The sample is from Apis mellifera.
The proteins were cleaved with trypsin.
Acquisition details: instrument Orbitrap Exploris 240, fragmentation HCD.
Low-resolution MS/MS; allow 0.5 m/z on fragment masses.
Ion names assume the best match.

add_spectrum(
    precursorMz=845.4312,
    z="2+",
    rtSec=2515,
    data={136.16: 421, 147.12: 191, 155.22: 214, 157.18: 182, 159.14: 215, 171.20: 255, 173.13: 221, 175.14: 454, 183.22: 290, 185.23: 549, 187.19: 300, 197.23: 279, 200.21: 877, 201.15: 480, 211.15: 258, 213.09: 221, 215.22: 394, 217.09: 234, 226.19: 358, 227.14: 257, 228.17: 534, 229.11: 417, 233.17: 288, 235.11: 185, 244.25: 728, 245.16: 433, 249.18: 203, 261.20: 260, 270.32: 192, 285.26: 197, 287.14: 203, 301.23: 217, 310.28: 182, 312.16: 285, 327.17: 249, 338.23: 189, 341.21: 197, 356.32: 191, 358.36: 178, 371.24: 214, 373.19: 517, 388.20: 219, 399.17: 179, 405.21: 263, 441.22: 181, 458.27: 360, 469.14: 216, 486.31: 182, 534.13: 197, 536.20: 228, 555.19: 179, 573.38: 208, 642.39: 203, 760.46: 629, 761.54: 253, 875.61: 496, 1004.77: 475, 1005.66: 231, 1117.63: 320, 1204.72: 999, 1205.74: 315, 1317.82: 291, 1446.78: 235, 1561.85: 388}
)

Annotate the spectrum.
ion	m/z
y1-H2O	157.18
y1	175.14
b2-H2O	226.19
b2	244.25
y2-NH3	287.14
b3-NH3	356.32
b3	373.19
y3-NH3	388.20
y3	405.21
b4	486.31
b5	573.38
y6	760.46
y6 13C	761.54
y7	875.61
y8	1004.77
y8 13C	1005.66
y9	1117.63
y10	1204.72
y10 13C	1205.74
y11	1317.82
y12	1446.78
y13	1561.85

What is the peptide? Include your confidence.
  KDEISLEDLIETER (prob. 99%)

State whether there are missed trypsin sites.
Count: 1. Location: after K1.

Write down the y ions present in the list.
y1, y3, y6, y7, y8, y9, y10, y11, y12 and y13.